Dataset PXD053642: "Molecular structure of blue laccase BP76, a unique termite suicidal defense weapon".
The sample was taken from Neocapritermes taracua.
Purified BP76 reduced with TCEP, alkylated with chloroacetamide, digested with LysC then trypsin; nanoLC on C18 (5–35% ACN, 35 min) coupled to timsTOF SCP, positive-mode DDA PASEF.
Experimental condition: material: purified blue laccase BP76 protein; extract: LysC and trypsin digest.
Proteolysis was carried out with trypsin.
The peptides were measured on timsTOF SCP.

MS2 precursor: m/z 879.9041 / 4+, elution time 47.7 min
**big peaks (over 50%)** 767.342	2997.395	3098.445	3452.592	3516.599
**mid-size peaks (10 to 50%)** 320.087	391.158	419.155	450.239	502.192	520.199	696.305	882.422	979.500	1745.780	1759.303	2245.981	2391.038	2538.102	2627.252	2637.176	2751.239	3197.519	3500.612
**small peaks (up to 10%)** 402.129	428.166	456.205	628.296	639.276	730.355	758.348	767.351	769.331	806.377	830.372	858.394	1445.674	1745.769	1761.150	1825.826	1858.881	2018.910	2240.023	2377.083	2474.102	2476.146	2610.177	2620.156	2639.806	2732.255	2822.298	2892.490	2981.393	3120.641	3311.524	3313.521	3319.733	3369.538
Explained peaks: y3 (450.239); y5 (696.305); y6 (767.351); y8 (979.500); y14 (1745.780); y15 (1858.881); y18 (2240.023); y19 (2377.083); y21 (2627.252); y25 (2997.395); y26 (3098.445); y27 (3197.519); y29 (3369.538); b3 (320.087); b4 (419.155); b5 (520.199); b12++ (639.276); b21 (2391.038); b22 (2538.102); b23 (2637.176); b5-CH4SO (456.205); b5-H2O (502.192); b22-CH4SO (2474.102); b24-H2O (2732.255); a4 (391.158); p (3516.599)
Candidate sequences:
  M[Oxidation]GDVTPASDLHHPFHLHGYDFFVIAMDQFR [probable, 90%]
PTMs: oxidation on M1
Elemental formula: C161H226N42O44S2
Explained intensity: 64%
Observed mass: 3515.587 Da
Termini: one end was not made by the enzyme
Order not shown by the fragments: G2-D3, P6-D9, L10-H11, P13-H15, H17-F21, M26-D27, Q28-R30